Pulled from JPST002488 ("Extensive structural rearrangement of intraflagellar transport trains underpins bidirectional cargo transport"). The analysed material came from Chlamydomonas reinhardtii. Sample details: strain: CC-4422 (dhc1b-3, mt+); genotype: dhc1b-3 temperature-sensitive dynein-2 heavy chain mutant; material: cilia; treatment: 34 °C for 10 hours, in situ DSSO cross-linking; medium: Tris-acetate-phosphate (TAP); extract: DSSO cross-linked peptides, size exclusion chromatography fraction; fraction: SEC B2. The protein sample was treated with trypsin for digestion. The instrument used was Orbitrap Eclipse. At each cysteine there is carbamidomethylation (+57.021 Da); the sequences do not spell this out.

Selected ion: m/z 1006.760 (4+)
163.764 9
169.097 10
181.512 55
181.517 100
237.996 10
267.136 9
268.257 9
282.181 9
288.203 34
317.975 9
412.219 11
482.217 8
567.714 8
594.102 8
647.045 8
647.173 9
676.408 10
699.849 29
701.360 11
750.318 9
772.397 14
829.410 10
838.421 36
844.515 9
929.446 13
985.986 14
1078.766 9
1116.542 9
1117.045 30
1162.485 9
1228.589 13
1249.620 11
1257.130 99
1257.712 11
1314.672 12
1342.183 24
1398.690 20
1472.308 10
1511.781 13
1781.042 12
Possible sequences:
1. GPSGIFAAAPETELGLPAINFISNGATGPGDWRGEVADLR (fairly confident, 90%)
Modifications: none | Calculated mass: 4023.0126 Da | Backbone bonds with an ion: 11 of 39 | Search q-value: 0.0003 | Source protein: Uncharacterized protein (CHLRE_01g012800v5, A8HPD5) | Organism: Chlamydomonas reinhardtii | Observed mass: 4023.011 Da | Residues the ladder does not order: G1-I5, F6-A8, P10-E13, P17-I19, N20-F21, S23-D38, L39-R40
Assigned peaks: 288.203 y2 | 929.446 y18++ | 985.986 y19++ | 1116.542 y21++ | 1257.130 y24++ | 838.421 y24+++ | 1342.183 y26++ | 412.219 b5 | 701.360 b8 | 772.397 b9 | 1228.589 b13 | 1398.690 b15 | 1511.781 b16 | 169.097 internal AP | 282.181 internal LPA